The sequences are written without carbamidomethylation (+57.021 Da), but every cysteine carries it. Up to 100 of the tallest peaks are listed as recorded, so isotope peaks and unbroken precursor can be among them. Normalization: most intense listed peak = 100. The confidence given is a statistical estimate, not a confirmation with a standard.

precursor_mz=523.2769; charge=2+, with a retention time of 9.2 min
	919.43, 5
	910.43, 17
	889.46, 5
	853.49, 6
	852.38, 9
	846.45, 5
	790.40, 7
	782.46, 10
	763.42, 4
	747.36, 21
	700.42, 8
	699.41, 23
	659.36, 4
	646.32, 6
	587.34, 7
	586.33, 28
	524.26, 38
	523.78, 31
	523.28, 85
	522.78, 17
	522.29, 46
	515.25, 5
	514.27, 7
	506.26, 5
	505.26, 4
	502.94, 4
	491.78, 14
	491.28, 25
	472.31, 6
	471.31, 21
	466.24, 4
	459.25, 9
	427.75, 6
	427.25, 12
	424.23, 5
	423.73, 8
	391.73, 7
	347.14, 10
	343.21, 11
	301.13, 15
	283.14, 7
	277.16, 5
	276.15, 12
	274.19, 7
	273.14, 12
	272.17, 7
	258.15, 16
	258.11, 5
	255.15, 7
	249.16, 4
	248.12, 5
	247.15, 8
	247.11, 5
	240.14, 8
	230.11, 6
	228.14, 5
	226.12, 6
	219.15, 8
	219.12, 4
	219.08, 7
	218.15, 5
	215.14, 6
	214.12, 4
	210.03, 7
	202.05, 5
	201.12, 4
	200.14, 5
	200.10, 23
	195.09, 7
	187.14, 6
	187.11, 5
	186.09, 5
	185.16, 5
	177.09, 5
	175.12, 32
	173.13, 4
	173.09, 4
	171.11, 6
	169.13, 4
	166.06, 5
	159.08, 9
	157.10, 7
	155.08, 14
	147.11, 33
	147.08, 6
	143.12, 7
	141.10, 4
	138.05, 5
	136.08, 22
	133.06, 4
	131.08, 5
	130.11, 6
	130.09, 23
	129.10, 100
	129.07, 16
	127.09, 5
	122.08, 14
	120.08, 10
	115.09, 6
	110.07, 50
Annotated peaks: 175.12: y1 | 272.17: y2 | 343.21: y3 | 471.31: y4 | 586.33: y5 | 699.41: y6 | 846.45: y7 | 423.73: y7++ | 459.25: y8++ | 129.07: b2 | 200.10: b3 | 347.14: b4 | 255.15: y2-NH3 | 391.73: y7-CH4SO++ | 853.49: y8-CH4SO | 427.25: y8-CH4SO++ | 283.14: b4-CH4SO | 491.28: precursor-CH4SO++ | 514.27: precursor-H2O++ | 427.75: y8-CH4SO++ isotope | 472.31: y4 isotope | 491.78: precursor-CH4SO++ isotope | 587.34: y5 isotope | 700.42: y6 isotope
Match: GAAM[+15.9949]IDKAPR (prob. 99%)
PTMs: oxidation on M4
Theoretical neutral mass: 1044.5386 Da
Error: +0.6 ppm
Cleavages seen: 8 of 9
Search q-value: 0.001
Measured neutral mass: 1044.539 Da
Order taken from the database: G1-A2

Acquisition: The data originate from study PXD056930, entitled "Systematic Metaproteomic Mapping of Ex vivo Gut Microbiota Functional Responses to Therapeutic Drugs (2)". Sample details: organism: human gut metagenome; material: feces (ex vivo cultured gut microbiota). The proteins underwent trypsin digestion. The mass spectrometer used was Orbitrap Exploris 480, with HCD as the fragmentation method.